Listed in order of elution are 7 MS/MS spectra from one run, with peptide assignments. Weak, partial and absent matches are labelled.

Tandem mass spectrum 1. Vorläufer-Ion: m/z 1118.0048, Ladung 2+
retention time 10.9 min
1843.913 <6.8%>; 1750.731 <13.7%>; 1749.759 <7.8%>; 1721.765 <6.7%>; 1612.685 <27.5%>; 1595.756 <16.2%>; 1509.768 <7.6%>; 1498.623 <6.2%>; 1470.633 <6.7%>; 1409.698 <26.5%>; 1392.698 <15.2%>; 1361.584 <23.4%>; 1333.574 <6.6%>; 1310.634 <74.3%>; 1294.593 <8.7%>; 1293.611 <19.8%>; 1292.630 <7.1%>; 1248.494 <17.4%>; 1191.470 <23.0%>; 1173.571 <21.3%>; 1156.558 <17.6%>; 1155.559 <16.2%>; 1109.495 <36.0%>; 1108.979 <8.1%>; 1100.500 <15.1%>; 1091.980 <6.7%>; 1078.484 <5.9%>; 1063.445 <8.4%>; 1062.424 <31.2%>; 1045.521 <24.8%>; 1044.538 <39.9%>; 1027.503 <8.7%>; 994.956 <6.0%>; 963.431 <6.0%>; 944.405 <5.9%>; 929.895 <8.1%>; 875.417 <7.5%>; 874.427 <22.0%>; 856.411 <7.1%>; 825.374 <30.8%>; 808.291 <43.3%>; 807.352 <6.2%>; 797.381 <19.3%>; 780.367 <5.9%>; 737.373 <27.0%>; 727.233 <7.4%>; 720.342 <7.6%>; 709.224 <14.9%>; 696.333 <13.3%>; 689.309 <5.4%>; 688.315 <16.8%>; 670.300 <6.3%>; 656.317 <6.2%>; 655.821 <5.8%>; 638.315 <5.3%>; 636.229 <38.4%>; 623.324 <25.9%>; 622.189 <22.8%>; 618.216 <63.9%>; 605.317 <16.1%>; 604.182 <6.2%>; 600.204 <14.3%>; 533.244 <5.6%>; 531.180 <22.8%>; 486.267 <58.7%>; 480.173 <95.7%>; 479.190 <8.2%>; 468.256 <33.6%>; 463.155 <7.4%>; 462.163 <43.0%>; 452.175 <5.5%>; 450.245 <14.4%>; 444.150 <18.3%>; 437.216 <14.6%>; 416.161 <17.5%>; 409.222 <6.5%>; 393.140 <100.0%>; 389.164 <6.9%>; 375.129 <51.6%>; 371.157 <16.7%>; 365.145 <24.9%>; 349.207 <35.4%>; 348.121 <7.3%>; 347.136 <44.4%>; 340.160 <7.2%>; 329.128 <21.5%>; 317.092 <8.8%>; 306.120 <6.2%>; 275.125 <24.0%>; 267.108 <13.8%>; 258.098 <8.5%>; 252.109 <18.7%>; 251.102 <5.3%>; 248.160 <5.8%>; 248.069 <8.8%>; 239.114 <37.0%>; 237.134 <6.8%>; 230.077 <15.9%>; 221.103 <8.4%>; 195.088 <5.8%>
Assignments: 248.160 (y2), 349.207 (y3), 486.267 (y4), 623.324 (y5), 737.373 (y6), 874.427 (y7), 1044.538 (y9), 1173.571 (y10), 1310.634 (y11), 655.821 (y11++), 1409.698 (y12), 230.077 (b2), 393.140 (b3), 480.173 (b4), 727.233 (b6), 1062.424 (b9), 1191.470 (b10), 1248.494 (b11), 1361.584 (b12), 1498.623 (b13), 1612.685 (b14), 1749.759 (b15), 468.256 (y4-H2O), 605.317 (y5-H2O), 720.342 (y6-NH3), 856.411 (y7-H2O), 1027.503 (y9-NH3), 1155.559 (y10-H2O), 1156.558 (y10-NH3), 1292.630 (y11-H2O), 1293.611 (y11-NH3), 994.956 (y17-NH3++), 375.129 (b3-H2O), 462.163 (b4-H2O), 622.189 (b5-H2O), 709.224 (b6-H2O), 808.291 (b7-H2O), 365.145 (a3), 452.175 (a4), 1470.633 (a13), 1109.495 (precursor-NH3++), 221.103 (int HT-H2O), 237.134 (int VH), 239.114 (int HT), 248.069 (int SC[Carbamidomethyl]), 251.102 (int SY), 252.109 (int HN), 267.108 (int HE), 275.125 (int HH), 329.128 (int C[Carbamidomethyl]SV-H2O), 340.160 (int HTT), 347.136 (int C[Carbamidomethyl]SV), 389.164 (int HNH), 437.216 (int HEGL), 656.317 (y11++ M+1)
Candidates, best first:
* [Formyl]-NSYSC[Carbamidomethyl]SVVHEGLHNHHTTK (prob. 0.90)

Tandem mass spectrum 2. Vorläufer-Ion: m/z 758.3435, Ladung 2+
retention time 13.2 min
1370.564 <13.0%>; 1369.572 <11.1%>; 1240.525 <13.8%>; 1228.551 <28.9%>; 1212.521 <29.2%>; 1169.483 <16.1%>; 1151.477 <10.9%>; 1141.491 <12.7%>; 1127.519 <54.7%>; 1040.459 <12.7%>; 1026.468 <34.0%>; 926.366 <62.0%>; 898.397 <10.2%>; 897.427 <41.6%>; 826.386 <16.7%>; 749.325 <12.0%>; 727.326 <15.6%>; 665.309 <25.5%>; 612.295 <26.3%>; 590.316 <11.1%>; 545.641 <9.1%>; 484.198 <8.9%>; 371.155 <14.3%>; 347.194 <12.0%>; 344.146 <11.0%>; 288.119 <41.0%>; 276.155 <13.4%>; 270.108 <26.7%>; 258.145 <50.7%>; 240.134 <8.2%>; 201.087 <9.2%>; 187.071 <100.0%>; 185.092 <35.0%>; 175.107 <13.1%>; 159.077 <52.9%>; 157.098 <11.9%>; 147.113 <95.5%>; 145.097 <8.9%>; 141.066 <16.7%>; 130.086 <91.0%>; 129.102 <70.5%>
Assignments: 147.113 (y1), 276.155 (y2), 347.194 (y3), 590.316 (y6), 727.326 (y7), 826.386 (y8), 897.427 (y9), 1026.468 (y10), 1127.519 (y11), 1228.551 (y12), 665.309 (y13++), 187.071 (b2), 288.119 (b3), 926.366 (b9), 1169.483 (b12), 1240.525 (b13), 1369.572 (b14), 129.102 (y1-H2O), 130.086 (y1-NH3), 258.145 (y2-H2O), 270.108 (b3-H2O), 371.155 (b4-H2O), 1151.477 (b12-H2O), 159.077 (a2), 1141.491 (a12), 201.087 (int EA), 1370.564 (b14 M+1)
Candidates, best first:
* GETTTEAVDAATAEK + a sodium ion in place of a proton (+21.982 Da) (site open) (prob. 0.90)
Source protein: Immunoglobulin G-binding protein G (spg, P06654); Position in protein: 240-254

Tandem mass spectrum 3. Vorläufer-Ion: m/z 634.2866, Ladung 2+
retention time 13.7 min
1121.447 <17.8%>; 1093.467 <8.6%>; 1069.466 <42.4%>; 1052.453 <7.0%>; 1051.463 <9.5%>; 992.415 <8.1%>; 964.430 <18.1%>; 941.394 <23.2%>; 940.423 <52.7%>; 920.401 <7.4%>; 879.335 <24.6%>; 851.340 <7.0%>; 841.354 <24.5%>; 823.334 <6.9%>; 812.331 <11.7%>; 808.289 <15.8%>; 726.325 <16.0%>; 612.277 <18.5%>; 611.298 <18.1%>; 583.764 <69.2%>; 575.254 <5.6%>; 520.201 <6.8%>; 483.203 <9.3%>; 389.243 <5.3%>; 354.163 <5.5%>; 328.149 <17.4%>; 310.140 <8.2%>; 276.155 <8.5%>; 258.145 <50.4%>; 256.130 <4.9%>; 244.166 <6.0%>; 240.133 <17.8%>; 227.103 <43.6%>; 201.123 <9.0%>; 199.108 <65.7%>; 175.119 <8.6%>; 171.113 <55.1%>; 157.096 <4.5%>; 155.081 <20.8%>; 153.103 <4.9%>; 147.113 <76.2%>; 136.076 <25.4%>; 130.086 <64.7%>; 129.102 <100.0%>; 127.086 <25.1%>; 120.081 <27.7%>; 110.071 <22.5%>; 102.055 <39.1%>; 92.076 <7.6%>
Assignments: 147.113 (y1), 276.155 (y2), 389.243 (y3), 611.298 (y5), 726.325 (y6), 841.354 (y7), 940.423 (y8), 1069.466 (y9), 583.764 (y10++), 199.108 (b2), 328.149 (b3), 808.289 (b7), 879.335 (b8), 992.415 (b9), 1121.447 (b10), 129.102 (y1-H2O), 130.086 (y1-NH3), 258.145 (y2-H2O), 823.334 (y7-H2O), 1051.463 (y9-H2O), 1052.453 (y9-NH3), 575.254 (y10-NH3++), 310.140 (b3-H2O), 171.113 (a2), 851.340 (a8), 1093.467 (a10), 227.103 (int PE), 102.055 (E immonium)
Candidates, best first:
* TPEVDDEALEK, carrying a sodium ion in place of a proton (+21.982 Da) at an undetermined site (prob. 0.90)
Source protein: Beta-lactoglobulin (LGB, P02754); Position in protein: 141-151

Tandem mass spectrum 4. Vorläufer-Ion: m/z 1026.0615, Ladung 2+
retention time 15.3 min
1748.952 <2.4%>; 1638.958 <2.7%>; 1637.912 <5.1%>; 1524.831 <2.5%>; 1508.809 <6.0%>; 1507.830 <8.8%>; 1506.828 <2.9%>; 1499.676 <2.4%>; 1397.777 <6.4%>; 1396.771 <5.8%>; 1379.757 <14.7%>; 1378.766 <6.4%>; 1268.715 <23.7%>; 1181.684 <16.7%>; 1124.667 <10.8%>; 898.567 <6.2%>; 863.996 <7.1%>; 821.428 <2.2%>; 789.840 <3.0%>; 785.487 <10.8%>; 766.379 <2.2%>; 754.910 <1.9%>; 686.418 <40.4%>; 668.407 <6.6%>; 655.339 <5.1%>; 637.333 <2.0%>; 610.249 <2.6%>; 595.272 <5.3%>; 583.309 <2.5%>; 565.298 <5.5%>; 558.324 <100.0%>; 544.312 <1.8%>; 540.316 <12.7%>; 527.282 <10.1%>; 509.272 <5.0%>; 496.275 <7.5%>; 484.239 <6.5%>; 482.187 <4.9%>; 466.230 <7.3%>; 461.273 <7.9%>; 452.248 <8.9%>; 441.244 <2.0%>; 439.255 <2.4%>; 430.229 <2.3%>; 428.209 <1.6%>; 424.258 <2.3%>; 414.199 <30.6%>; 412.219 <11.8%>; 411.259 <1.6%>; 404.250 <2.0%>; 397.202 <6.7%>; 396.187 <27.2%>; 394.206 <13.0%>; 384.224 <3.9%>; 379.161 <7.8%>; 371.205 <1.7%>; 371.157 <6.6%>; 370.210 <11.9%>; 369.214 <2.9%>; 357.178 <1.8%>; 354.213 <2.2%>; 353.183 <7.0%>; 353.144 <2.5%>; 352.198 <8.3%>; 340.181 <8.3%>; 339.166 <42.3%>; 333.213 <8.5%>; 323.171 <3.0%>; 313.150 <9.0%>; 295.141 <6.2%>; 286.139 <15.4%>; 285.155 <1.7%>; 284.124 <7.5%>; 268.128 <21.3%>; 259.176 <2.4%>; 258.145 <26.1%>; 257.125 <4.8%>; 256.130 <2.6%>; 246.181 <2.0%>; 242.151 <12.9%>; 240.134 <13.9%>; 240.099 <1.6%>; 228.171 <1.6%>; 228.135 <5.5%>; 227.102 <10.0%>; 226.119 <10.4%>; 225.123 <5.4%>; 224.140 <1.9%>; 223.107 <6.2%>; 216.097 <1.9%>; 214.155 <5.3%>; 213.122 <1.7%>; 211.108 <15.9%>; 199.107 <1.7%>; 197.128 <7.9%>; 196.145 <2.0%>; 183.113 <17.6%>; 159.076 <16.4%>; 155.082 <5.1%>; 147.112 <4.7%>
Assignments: 147.112 (y1), 246.181 (y2), 333.213 (y3), 404.250 (y4), 461.273 (y5), 558.324 (y6), 686.418 (y7), 785.487 (y8), 898.567 (y9), 1124.667 (y11), 1181.684 (y12), 1268.715 (y13), 1396.771 (y14), 1524.831 (y15), 1637.912 (y16), 286.139 (b2), 414.199 (b3), 527.282 (b4), 655.339 (b5), 228.171 (y2-H2O), 540.316 (y6-H2O), 668.407 (y7-H2O), 1378.766 (y14-H2O), 1379.757 (y14-NH3), 1506.828 (y15-H2O), 1748.952 (y17-NH3), 268.128 (b2-H2O), 396.187 (b3-H2O), 509.272 (b4-H2O), 637.333 (b5-H2O), 766.379 (b6-NH3), 159.076 (a1), 258.145 (a2), 155.082 (int GP), 199.107 (int PE-CO), 214.155 (int QL-CO), 216.097 (int QS), 226.119 (int PGA), 227.102 (int PE), 228.135 (int VQ), 242.151 (int QL), 257.125 (int QQ), 284.124 (int GPE), 313.150 (int PGAS), 354.213 (int KPGA), 370.210 (int QLQ), 371.157 (int SGPE), 412.219 (int PGASV), 439.255 (int PELV), 1397.777 (y14 M+1)
Candidates, best first:
* E[Carbamidomethyl]VQLQQSGPELVKPGASVK (prob. 0.40)
* [Carbamidomethyl]-EVQLQQSGPELVKPGASVK (prob. 0.30)
The site of the modification is ambiguous.

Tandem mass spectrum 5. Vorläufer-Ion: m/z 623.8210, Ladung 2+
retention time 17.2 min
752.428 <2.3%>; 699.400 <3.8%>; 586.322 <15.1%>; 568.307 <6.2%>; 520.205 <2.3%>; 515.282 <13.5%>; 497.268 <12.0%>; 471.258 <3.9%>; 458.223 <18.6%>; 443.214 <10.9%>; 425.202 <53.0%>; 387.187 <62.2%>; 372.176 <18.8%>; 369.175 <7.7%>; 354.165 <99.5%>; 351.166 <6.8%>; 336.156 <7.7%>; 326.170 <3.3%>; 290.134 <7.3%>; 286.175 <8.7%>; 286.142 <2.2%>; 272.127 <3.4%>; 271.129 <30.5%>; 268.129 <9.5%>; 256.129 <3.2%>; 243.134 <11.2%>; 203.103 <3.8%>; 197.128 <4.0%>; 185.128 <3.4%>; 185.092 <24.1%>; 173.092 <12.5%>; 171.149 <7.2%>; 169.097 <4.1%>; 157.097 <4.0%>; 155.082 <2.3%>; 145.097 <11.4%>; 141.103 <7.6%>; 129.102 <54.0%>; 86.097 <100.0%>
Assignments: nothing assigned
Candidates, best first: no reliable match

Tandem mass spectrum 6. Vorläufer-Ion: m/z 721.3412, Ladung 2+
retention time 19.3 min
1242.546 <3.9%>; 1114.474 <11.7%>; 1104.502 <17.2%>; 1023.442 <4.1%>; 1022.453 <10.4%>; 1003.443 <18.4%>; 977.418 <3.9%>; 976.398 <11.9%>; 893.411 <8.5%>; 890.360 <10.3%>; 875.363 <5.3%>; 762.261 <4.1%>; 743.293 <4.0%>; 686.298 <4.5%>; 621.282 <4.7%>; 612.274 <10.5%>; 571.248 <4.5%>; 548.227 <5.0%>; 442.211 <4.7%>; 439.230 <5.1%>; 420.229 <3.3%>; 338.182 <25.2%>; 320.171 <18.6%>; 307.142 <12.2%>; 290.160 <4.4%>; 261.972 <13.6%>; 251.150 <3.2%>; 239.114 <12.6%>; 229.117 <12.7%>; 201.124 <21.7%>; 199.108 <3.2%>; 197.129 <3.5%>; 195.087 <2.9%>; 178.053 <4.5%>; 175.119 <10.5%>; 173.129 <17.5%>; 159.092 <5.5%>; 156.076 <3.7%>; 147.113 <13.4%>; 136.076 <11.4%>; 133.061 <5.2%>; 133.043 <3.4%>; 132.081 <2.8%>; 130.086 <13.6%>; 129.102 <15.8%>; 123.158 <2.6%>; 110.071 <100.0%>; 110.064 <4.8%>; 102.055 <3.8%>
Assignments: 147.113 (y1), 307.142 (y2), 420.229 (y3), 571.248 (y4), 743.293 (y6), 890.360 (y7), 1003.443 (y8), 1104.502 (y9), 621.282 (y10++), 201.124 (b2), 338.182 (b3), 439.230 (b4), 1022.453 (b9), 129.102 (y1-H2O), 130.086 (y1-NH3), 612.274 (y10-H2O++), 320.171 (b3-H2O), 173.129 (a2), 239.114 (int HT), 251.150 (int LH), 110.071 (H immonium), 133.043 (C(cam) immonium)
Candidates, best first:
* SLHTLFGDELC[Carbamidomethyl]K with a sodium ion in place of a proton (+21.982 Da) (unlocalised) (prob. 0.90)
Source protein: Albumin (ALB, P02769); Position in protein: 89-100

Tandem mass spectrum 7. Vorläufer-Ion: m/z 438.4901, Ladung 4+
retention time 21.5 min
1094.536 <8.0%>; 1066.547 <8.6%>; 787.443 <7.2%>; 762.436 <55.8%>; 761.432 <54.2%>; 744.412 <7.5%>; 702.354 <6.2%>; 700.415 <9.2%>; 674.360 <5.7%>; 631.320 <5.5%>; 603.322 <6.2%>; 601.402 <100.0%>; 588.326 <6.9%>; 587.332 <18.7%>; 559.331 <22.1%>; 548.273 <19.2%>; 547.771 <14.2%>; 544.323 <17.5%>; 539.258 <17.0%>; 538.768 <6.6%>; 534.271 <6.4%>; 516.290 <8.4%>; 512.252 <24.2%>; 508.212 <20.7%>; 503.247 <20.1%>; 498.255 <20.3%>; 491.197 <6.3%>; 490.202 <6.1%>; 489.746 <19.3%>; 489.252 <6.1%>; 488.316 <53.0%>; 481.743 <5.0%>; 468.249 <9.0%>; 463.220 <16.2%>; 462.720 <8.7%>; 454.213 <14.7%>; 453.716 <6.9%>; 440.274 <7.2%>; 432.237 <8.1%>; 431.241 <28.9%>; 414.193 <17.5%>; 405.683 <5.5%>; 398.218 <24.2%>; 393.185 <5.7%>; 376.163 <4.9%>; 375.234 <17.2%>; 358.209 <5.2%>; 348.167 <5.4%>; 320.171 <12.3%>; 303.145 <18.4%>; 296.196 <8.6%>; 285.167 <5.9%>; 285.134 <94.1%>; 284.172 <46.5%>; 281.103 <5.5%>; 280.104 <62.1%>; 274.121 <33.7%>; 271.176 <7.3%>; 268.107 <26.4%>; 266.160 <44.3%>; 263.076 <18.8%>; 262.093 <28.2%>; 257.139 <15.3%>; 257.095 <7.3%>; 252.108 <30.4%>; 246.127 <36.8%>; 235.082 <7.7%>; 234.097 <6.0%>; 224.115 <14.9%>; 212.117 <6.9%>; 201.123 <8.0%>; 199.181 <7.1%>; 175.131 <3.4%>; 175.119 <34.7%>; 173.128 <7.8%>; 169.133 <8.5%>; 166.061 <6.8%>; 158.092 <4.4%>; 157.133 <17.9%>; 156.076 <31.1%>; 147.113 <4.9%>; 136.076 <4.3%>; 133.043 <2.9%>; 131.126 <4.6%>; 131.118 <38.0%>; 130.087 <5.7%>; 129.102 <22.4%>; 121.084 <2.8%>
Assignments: 147.113 (y1), 284.172 (y2), 431.241 (y3), 544.323 (y4), 280.104 (b2), 393.185 (b3), 508.212 (b4), 414.193 (b6++), 462.720 (b7++), 512.252 (b8++), 1094.536 (b9), 547.771 (b9++), 129.102 (y1-H2O), 130.087 (y1-NH3), 266.160 (y2-H2O), 262.093 (b2-H2O), 263.076 (b2-NH3), 376.163 (b3-NH3), 490.202 (b4-H2O), 405.683 (b6-NH3++), 453.716 (b7-H2O++), 503.247 (b8-H2O++), 538.768 (b9-H2O++), 539.258 (b9-NH3++), 252.108 (a2), 1066.547 (a9), 398.218 (int LFH), 516.290 (int YRPV), 136.076 (Y immonium), 548.273 (b9++ M+1)
Candidates, best first:
* [Formyl]-NHLDYRPVALLFHK (prob. 0.85)
Source protein: Phosphatidylinositol 3,4,5-trisphosphate 3-phosphatase and dual-specificity protein phosphatase PTEN (PTEN, P60484); Position in protein: 184-197

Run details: Sample origin: Homo sapiens. The study aims to identify the nuclear interactome of neddylated PTEN (PTEN-Nedd8) in breast cancer cells to understand its role in tumorigenesis. Nuclear extracts of MCF-7 stable transfectants were immunoprecipitated with anti-PTEN or control antibody and analysed by mass spectrometry. Experimental condition: strain: MCF-7; material: nuclear extract; extract: immunoprecipitate. Protease used: trypsin. MS2 spectra: HCD, acquired on Q Exactive.